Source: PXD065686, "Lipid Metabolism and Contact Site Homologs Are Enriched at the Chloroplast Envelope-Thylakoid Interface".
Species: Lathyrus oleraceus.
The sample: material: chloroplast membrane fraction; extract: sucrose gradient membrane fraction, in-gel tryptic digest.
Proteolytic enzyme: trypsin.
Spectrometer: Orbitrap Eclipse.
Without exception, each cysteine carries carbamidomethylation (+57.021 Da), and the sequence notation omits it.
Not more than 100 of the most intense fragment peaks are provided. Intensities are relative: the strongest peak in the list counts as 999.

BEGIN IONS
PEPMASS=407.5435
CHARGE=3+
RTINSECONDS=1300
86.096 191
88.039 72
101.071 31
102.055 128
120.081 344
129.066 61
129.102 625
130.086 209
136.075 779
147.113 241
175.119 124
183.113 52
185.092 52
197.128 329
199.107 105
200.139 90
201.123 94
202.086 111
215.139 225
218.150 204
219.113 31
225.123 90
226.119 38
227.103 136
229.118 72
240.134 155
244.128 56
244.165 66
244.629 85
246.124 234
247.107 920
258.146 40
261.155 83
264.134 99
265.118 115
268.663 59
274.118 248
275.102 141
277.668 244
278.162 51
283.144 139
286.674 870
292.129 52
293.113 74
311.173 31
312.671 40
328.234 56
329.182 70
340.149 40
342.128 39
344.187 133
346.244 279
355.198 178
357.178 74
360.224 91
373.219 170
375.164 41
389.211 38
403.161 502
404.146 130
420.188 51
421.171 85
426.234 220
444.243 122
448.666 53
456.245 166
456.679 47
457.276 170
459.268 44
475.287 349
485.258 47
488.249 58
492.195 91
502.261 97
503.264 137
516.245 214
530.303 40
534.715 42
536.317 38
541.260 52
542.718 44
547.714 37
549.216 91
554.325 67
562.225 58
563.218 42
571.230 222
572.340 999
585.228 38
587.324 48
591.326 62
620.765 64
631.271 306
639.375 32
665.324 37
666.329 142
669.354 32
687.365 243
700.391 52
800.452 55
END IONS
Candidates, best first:
  QYEIDPEKAK - very strong
Calculated mass: 1219.6085 Da
Mass error: +0.2 ppm
Order not shown by the fragments: Q1-Y2
Assignments: 147.113 = y1 | 218.150 = y2 | 346.244 = y3 | 475.287 = y4 | 572.340 = y5 | 286.674 = y5²⁺ | 687.365 = y6 | 344.187 = y6²⁺ | 800.452 = y7 | 292.129 = b2 | 421.171 = b3 | 129.102 = y1-H2O | 130.086 = y1-NH3 | 200.139 = y2-H2O | 201.123 = y2-NH3 | 328.234 = y3-H2O | 457.276 = y4-H2O | 554.325 = y5-H2O | 277.668 = y5-H2O²⁺ | 278.162 = y5-NH3²⁺ | 669.354 = y6-H2O | 456.245 = y8-H2O²⁺ | 274.118 = b2-H2O | 275.102 = b2-NH3 | 403.161 = b3-H2O | 404.146 = b3-NH3 | 516.245 = b4-H2O | 631.271 = b5-H2O | 101.071 = a1 | 264.134 = a2 | 199.107 = internal-PE-CO | 227.103 = internal-PE | 229.118 = internal-ID | 240.134 = internal-EK-H2O | 258.146 = internal-EK | 265.118 = internal-YE-CO | 293.113 = internal-YE | 311.173 = internal-EKA-H2O | 329.182 = internal-EKA | 342.128 = internal-DPE | 355.198 = internal-PEK | 426.234 = internal-PEKA | 86.096 = immonium L/I | 88.039 = immonium D | 102.055 = immonium E | 136.075 = immonium Y